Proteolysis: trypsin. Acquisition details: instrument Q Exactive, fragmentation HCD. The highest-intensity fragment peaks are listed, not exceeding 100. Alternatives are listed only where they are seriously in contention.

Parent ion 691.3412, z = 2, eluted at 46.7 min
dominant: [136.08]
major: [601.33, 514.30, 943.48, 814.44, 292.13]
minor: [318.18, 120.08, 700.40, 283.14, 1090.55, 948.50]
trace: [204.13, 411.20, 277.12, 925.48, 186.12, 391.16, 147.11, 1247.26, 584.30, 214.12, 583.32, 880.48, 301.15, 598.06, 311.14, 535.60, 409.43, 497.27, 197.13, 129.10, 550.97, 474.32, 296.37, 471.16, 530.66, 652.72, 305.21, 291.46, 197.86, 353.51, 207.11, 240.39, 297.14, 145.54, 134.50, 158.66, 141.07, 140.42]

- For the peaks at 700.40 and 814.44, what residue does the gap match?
  The step is 114.04; asparagine (N) has residue mass 114.04 and matches it.

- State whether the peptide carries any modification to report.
  Negative.

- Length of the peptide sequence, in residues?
  13 residues in total.

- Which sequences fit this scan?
  GAYFENVSPVNGK - 99%

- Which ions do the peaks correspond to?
  147.11: y1 | 204.13: y2 | 318.18: y3 | 514.30: y5 | 601.33: y6 | 700.40: y7 | 814.44: y8 | 943.48: y9 | 1090.55: y10 | 292.13: b3 | 129.10: y1-H2O | 186.12: y2-H2O | 301.15: y3-NH3 | 497.27: y5-NH3 | 583.32: y6-H2O | 584.30: y6-NH3 | 925.48: y9-H2O | 197.13: internal-PV | 214.12: internal-NV | 277.12: internal-FE | 283.14: internal-YF-CO | 311.14: internal-YF | 391.16: internal-FEN | 120.08: imm. F | 136.08: imm. Y

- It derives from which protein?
  Aldehyde dehydrogenase (THSYN_11365, A0A2K8U8X9), residues 33 to 45.

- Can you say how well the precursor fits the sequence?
  Theory gives m/z 691.3410; the error is then +0.3 ppm.